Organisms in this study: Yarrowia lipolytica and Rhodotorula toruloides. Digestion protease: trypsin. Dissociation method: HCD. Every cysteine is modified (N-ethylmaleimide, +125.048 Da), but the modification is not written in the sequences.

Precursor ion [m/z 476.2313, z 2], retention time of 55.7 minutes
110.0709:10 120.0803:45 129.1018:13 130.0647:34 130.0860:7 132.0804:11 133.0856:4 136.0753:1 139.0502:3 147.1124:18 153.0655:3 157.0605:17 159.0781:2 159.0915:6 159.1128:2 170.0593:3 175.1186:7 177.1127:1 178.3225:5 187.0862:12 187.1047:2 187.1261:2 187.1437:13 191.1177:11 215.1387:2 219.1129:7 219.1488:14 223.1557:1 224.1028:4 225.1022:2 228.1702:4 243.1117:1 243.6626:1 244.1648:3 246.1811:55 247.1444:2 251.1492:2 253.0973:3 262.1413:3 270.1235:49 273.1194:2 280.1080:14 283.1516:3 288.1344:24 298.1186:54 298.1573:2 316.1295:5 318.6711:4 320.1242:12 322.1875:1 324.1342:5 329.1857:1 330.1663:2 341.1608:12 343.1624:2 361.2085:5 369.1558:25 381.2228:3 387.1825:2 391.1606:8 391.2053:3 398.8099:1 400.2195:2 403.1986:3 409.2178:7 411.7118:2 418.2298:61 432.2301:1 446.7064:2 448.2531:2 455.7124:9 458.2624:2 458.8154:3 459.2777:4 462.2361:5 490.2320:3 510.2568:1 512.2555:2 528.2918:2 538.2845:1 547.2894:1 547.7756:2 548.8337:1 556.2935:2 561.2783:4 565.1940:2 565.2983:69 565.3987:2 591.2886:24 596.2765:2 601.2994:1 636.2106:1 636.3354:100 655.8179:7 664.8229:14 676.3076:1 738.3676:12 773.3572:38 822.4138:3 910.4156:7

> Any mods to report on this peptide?
No, none.

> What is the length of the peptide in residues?
8 residues.

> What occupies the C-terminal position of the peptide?
K, lysine.

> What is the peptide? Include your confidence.
EWAFGDVK (confident, 99%)

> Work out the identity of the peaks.
* 120.0803 = imm F
* 129.1018 = y1-H2O
* 130.0860 = y1-NH3
* 147.1124 = y1
* 159.0915 = imm W
* 191.1177 = internal-AF-CO
* 219.1129 = internal-AF
* 228.1702 = y2-H2O
* 246.1811 = y2
* 283.1516 = y5++
* 288.1344 = a2
* 298.1186 = b2-H2O
* 316.1295 = b2
* 318.6711 = y6++
* 320.1242 = internal-FGD
* 361.2085 = y3
* 369.1558 = b3-H2O
* 391.1606 = internal-AFGD
* 400.2195 = y4-H2O
* 403.1986 = y7-NH3++
* 411.7118 = y7++
* 418.2298 = y4
* 547.2894 = y5-H2O
* 565.2983 = y5
* 636.3354 = y6
* 822.4138 = y7

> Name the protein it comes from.
Small ribosomal subunit protein mS29 (AAT19DRAFT_16410, A0A2T0A3E7, Rhodotorula toruloides), residues 234 to 241 (not unique: other genes encoding it, 1).

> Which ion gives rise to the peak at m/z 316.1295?
The ion observed at m/z 316.1295 is b2. It represents the first 2 residues (EW), charge 1+.

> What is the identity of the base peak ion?
m/z 636.3354, ion y6, the last 6 residues (AFGDVK), charge 1+.

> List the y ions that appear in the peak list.
y1, y2, y3, y4, y5, y6 and y7.